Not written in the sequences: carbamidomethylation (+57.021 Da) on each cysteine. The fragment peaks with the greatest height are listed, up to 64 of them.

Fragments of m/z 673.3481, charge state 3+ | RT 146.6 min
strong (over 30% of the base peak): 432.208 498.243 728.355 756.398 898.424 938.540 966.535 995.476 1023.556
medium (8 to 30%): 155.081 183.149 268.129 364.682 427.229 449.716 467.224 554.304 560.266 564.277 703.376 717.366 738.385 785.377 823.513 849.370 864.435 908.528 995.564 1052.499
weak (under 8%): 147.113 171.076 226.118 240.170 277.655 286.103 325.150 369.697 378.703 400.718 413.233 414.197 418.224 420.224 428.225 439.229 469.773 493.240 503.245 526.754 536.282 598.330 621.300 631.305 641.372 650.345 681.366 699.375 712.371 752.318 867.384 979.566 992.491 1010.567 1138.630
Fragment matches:
* 147.113 = y1
* 155.081 = int. GP
* 171.076 = int. P[+15.9949]G
* 226.118 = int. GPA
* 268.129 = int. GPP[+15.9949]
* 286.103 = int. P[+15.9949]GD
* 325.150 = int. GPP[+15.9949]G
* 364.682 = y8++
* 369.697 = b8-H2O++
* 378.703 = b8++
* 414.197 = y4-H2O
* 418.224 = b9-H2O++
* 427.229 = b9++
* 428.225 = b4
* 432.208 = y4
* 449.716 = y10++
* 467.224 = int. P[+15.9949]GPAGA
* 493.240 = int. PP[+15.9949]GPAG
* 498.243 = y11++
* 503.245 = y5
* 526.754 = y12++
* 560.266 = y6
* 598.330 = b6
* 631.305 = y7
* 681.366 = b7-H2O
* 699.375 = b7
* 728.355 = y8
* 738.385 = b8-H2O
* 756.398 = b8
* 785.377 = y9
* 898.424 = y10
* 938.540 = a10
* 966.535 = b10
* 995.476 = y11
* 995.564 = a11
* 1023.556 = b11
* 1052.499 = y12
Candidate: DGVRGLTGPIGPP[+15.9949]GPAGAP[+15.9949]GDK
ID confidence: medium

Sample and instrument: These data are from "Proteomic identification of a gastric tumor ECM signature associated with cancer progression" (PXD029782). Sample species: Homo sapiens. Recorded for this sample: material: normal distant gastric mucosa ECM (decellularized); clinical group: gastric adenocarcinoma patient. Protease for the digest: trypsin. Peptides were fragmented with HCD and the spectra were recorded on Q Exactive.